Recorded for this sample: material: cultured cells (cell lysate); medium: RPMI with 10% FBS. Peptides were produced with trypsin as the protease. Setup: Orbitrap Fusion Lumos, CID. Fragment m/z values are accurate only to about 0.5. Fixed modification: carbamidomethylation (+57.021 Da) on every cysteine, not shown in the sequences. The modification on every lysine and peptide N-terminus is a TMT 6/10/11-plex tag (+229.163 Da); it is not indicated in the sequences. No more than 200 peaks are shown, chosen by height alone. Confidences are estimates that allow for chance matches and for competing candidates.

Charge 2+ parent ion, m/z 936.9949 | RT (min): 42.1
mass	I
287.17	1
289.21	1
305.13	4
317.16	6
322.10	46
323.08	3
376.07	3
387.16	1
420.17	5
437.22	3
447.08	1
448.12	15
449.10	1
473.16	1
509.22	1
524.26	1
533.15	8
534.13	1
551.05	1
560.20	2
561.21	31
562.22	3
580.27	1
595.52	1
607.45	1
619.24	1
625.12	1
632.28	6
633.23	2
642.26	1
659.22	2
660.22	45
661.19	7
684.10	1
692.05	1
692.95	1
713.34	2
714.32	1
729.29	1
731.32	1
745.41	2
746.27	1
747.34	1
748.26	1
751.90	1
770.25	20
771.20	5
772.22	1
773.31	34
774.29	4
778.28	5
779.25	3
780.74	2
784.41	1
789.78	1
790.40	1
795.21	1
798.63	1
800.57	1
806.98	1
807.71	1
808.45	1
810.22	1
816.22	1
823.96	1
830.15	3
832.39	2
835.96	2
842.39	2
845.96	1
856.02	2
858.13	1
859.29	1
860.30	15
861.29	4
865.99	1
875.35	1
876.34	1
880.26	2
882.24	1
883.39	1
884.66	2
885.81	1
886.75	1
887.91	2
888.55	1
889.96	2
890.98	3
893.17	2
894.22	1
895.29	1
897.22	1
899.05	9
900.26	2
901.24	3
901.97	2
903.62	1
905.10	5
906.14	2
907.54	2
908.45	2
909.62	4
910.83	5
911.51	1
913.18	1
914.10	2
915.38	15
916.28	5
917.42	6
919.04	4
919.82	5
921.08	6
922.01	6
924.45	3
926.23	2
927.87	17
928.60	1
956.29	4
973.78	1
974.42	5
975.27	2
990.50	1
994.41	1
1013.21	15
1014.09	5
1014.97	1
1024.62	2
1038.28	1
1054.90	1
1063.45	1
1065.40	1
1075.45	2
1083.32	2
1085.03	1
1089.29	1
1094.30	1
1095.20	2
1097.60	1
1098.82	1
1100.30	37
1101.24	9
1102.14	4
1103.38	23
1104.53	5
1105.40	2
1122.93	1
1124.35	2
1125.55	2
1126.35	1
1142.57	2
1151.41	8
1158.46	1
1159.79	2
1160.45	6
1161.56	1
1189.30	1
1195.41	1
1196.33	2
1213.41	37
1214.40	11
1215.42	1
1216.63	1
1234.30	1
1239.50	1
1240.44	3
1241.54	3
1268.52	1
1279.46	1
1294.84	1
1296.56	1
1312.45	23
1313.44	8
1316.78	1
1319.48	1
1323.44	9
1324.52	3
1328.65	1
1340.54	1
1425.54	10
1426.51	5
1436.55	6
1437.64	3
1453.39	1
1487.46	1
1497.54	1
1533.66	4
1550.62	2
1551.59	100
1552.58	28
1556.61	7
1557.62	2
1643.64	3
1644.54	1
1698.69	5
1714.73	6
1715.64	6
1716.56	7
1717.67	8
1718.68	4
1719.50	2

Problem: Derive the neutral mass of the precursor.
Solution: Using (m/z − 1.00728) × 2, the mass is 1871.975 Da.

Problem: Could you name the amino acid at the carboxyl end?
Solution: R, arginine.

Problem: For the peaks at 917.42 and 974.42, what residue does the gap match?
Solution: The interval measures 57.00 and matches glycine (G), residue mass 57.02.

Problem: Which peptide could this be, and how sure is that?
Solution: SMLVISGGEGYIDFR (confidence 0.99)

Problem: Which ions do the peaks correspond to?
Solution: y2 (322.10) | y6 (770.25) | y7 (899.05) | y9 (1013.21) | y10 (1100.30) | y11 (1213.41) | y12 (1312.45) | y13 (1425.54) | y14 (1556.61) | b1 (317.16) | b2 (448.12) | b3 (561.21) | b4 (660.22) | b5 (773.31) | b6 (860.30) | b7 (917.42) | b8 (974.42) | b9 (1103.38) | b10 (1160.45) | b11 (1323.44) | b12 (1436.55) | b13 (1551.59) | b14 (1698.69) | y11-NH3 (1196.33) | b6-H2O (842.39) | b13-H2O (1533.66) | a4 (632.28) | a9 (1075.45) | precursor-H2O²⁺ (927.87) | b2+i (449.10) | b3+i (562.22) | b4+i (661.19) | y6+i (771.20) | b5+i (774.29) | b6+i (861.29) | b8+i (975.27) | y9+i (1014.09) | y10+i (1101.24) | b9+i (1104.53) | b10+i (1161.56) | y11+i (1214.40) | y12+i (1313.44) | b11+i (1324.52) | y13+i (1426.51) | b12+i (1437.64) | b13+i (1552.58) | y14+i (1557.62)

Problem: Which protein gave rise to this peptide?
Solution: C-Jun-amino-terminal kinase-interacting protein 4 (SPAG9, O60271), residues 1268 to 1282.

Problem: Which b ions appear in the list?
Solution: b1, b2, b3, b4, b5, b6, b7, b8, b9, b10, b11, b12, b13 and b14.